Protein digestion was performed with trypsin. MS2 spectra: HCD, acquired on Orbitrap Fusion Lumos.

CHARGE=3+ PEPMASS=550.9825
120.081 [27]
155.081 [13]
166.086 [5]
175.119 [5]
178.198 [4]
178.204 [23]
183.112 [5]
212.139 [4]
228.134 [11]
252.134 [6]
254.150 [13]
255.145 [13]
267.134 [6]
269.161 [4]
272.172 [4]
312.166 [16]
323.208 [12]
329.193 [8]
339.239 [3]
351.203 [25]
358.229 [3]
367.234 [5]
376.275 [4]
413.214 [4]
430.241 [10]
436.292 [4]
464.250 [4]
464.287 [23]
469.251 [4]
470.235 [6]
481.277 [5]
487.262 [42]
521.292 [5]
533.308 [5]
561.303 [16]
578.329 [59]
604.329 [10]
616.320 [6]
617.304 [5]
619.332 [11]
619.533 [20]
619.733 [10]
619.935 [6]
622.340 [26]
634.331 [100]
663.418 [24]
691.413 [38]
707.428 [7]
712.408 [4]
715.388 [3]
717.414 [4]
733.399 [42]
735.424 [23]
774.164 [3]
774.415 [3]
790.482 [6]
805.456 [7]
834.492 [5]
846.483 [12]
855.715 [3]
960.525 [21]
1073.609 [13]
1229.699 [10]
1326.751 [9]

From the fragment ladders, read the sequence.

At charge 3+, a precursor m/z of 550.9825 gives a neutral mass of 1649.926 Da.

y fragments, read from the C-terminus, starting with one water and one proton (19.018):
y1 175.119: +156.101 = R
y2 272.172: +97.053 = P
y3 329.193: +57.021 = G
y4 430.241: +101.048 = T
y5 487.262: +57.021 = G
y6 634.331: +147.069 = F
y7 733.399: +99.068 = V
y8 846.483: +113.084 = L/I
y9 960.525: +114.042 = N
y10 1073.609: +113.084 = L/I
y 1229.699: +156.090 = a mass that would fit R, or G + V
y 1326.751: +97.052 = P
From: last y ion; to: whole peptide (MH+); difference: 324.18 = an unresolved gap

b ladder (N-terminus first), start = proton (1.007):
b 228.134: +227.127 = a mass that would fit A + R, or L/I + N, or Q + V
b 578.329: +350.195 = an unresolved gap
b 691.413: +113.084 = L/I
b 805.456: +114.043 = N

Given the precursor mass, the b ion at 228.134 and the y ion at 1326.751 break bonds that are 97.06 apart: P

These singly charged ions give only part of the sequence: [227.127 Da]PP[156.090 Da]LNLVFGTGPR. L is written for L/I.

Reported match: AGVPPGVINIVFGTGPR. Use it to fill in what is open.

Gap 227.127 -> AGV (227.127)
Gap 156.090 -> GV (156.090)
Whole peptide: calculated 1649.925 Da, measured 1649.926.

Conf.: 99%
Peak assignments: [(175.12, "y1 +R"), (272.17, "y2 +P"), (329.19, "y3 +G"), (430.24, "y4 +T"), (487.26, "y5 +G"), (634.33, "y6 +F"), (733.40, "y7 +V"), (846.48, "y8 +I"), (960.53, "y9 +N"), (1073.61, "y10 +I"), (1229.70, "y12 +GV"), (1326.75, "y13 +P"), (712.41, "y14++ +P"), (228.13, "b3 +AGV"), (578.33, "b7"), (691.41, "b8 +I"), (805.46, "b9 +N"), (255.15, "y2-NH3"), (312.17, "y3-NH3"), (413.21, "y4-NH3"), (469.25, "y5-H2O"), (470.24, "y5-NH3"), (616.32, "y6-H2O"), (617.30, "y6-NH3"), (715.39, "y7-H2O"), (663.42, "a8"), (155.08, "internal PG"), (252.13, "internal PPG"), (254.15, "internal GVP"), (351.20, "internal GVPP"), (367.23, "internal PGVI"), (464.29, "internal PPGVI"), (481.28, "internal PGVIN"), (120.08, "Imm-F")]